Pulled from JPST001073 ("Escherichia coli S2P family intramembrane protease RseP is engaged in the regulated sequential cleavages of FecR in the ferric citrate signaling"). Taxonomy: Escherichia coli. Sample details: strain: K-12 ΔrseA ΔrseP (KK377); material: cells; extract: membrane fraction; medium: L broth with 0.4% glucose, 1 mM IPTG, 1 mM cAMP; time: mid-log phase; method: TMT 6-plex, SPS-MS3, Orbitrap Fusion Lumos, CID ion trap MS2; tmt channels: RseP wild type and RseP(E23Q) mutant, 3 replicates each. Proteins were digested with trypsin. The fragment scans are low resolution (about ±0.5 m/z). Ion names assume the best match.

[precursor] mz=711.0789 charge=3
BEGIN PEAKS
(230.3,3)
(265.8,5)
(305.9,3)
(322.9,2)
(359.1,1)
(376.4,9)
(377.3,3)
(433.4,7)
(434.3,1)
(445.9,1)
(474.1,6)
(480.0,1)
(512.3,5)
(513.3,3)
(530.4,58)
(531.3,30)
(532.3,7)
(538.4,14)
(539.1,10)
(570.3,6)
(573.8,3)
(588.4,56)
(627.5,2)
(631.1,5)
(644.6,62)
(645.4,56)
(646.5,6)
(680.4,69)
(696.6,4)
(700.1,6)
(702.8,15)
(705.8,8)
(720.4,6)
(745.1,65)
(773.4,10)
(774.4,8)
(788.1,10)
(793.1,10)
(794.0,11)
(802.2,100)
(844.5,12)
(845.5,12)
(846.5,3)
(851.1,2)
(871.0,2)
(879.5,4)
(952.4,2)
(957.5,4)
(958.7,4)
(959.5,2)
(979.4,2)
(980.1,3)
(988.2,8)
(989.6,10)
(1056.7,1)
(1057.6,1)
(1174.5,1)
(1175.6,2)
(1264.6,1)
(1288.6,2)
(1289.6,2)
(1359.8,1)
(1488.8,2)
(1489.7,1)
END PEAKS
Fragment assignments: y1 +K(tmt) 376.4; y2 +G 433.4; y3 +P 530.4; y3++ 265.8; y5 +EN 773.4; y6 +A 844.5; y7 +I 957.5; y8 +V 1056.7; b5++ 538.4; b7++ +VI 644.6; b8++ +A 680.4; y3-H2O 512.3; y1 iso1 377.3; y2 iso1 434.3
Likeliest peptide: (tmt)-EK(tmt)TEEVIAENPGK(tmt) (prob. 99%)
Formula: C85[13C]12H162N19[15N]3O30
Calculated mass: 2130.2141 Da
Precursor error: +0.4 ppm
Explained intensity: 34%
Bonds covered: 7 of 12
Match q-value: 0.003
Protein: 6-phosphogluconate dehydrogenase, decarboxylating (gnd, P00350)
Protein positions: 37-49
Taxon: Escherichia coli
Neutral mass: 2130.215 Da
Residues whose order the peaks leave open: E1-E5, E9-N10